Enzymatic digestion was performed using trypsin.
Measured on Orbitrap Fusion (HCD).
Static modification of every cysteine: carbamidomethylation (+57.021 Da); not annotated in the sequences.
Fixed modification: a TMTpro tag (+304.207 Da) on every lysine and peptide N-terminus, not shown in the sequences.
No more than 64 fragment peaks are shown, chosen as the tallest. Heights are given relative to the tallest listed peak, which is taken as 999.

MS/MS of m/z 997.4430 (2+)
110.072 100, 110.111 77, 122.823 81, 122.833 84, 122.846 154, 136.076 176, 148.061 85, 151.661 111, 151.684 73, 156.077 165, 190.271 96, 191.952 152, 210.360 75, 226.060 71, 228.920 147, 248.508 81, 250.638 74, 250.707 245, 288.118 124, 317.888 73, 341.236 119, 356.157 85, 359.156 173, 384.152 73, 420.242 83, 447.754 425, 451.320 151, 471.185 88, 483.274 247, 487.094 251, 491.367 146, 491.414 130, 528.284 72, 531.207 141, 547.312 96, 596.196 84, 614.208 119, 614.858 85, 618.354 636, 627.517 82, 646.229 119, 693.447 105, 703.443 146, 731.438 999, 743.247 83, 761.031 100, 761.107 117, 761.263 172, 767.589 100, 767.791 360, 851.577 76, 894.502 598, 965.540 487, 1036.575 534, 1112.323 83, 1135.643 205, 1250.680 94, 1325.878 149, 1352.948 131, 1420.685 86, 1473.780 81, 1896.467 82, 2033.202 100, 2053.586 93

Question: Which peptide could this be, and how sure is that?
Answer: {"NQAIYAAVDDGDAS(ph)AE": 0.99}

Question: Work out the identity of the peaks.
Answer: 148.061 y1, 547.312 b2, 618.354 b3, 731.438 b4, 894.502 b5, 965.540 b6, 1036.575 b7, 1135.643 b8, 1250.680 b9, 288.118 y3-H3PO4, 359.156 y4-H3PO4, 531.207 y6-H3PO4, 646.229 y7-H3PO4, 761.263 y8-H3PO4, 703.443 a4, 136.076 immonium Y